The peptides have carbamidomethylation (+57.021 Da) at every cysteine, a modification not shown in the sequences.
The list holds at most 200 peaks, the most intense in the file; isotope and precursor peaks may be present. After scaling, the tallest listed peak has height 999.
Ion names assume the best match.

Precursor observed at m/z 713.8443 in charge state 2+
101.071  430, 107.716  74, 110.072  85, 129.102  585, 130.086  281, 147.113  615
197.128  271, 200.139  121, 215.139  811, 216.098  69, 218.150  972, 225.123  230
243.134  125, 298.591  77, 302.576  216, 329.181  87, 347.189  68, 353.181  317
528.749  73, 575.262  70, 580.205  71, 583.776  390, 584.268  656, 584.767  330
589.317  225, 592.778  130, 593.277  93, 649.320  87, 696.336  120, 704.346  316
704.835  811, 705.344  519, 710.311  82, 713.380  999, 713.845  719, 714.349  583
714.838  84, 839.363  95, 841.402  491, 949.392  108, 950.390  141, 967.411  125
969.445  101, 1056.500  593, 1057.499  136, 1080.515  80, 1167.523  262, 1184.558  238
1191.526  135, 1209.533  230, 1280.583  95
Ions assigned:
  101.071 imm. Q
  110.072 imm. H
  129.102 y1-H2O
  130.086 y1-NH3
  147.113 y1
  200.139 y2-H2O
  215.139 a2
  216.098 QS internal
  218.150 y2
  225.123 b2-H2O
  243.134 b2
  329.181 y3-H2O
  347.189 y3
  353.181 b3-H2O
  528.749 y9^2+
  583.776 y10-H2O^2+
  584.268 y10-NH3^2+
  584.767 y10-NH3^2+ M+1
  589.317 y5
  592.778 y10^2+
  593.277 y10^2+ M+1
  649.320 y11^2+
  704.346 y6
  704.835 precursor-H2O^2+
  705.344 precursor-H2O^2+ M+1
  713.845 precursor^2+
  714.349 precursor^2+ M+1
  841.402 y7
  949.392 b8-H2O
  950.390 b8-NH3
  967.411 b8
  969.445 y8
  1056.500 y9
  1057.499 y9 M+1
  1080.515 b9
  1167.523 y10-NH3
  1184.558 y10
  1191.526 b10-H2O
  1209.533 b10
  1280.583 b11
Potential peptides:
1. EIQSQHDELEAK (0.99)
Formula: C59H95N17O24 | Theoretical neutral mass: 1425.6736 Da | Neutral mass: 1425.674 Da

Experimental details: The proteins were cleaved with trypsin. The mass spectrometer used for acquisition was Q Exactive HF.